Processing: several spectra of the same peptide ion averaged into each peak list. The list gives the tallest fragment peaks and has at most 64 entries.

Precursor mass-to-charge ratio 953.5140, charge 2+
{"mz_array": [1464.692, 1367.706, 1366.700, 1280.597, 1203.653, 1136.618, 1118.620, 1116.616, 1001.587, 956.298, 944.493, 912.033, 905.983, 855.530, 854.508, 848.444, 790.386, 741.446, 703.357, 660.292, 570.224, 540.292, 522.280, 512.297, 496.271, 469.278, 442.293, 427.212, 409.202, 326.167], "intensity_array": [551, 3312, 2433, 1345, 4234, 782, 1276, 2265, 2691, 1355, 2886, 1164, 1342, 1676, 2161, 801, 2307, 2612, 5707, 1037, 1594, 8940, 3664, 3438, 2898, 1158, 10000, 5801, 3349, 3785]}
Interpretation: PLDTIYSN(+0.98)FIDALPVVK
ID confidence: 0.99
Intensity explained: 84% | Order taken from the database: P1-L2, A12-L13, P14-K17
Fragment ions: 326.167 -> b3, 409.202 -> b4-18, 427.212 -> b4, 442.293 -> y4, 512.297 -> a5, 522.280 -> b5-18, 540.292 -> b5, 703.357 -> b6, 741.446 -> y7, 790.386 -> b7, 848.444 -> y15^2, 854.508 -> y8, 944.493 -> precursor-18^2, 1001.587 -> y9, 1116.616 -> y10, 1203.653 -> y11, 1280.597 -> b11, 1366.700 -> y12, 1367.706 -> y12 iso1, 1464.692 -> b13

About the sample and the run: Material from Zea mays was analysed. Fragmentation was carried out by CID.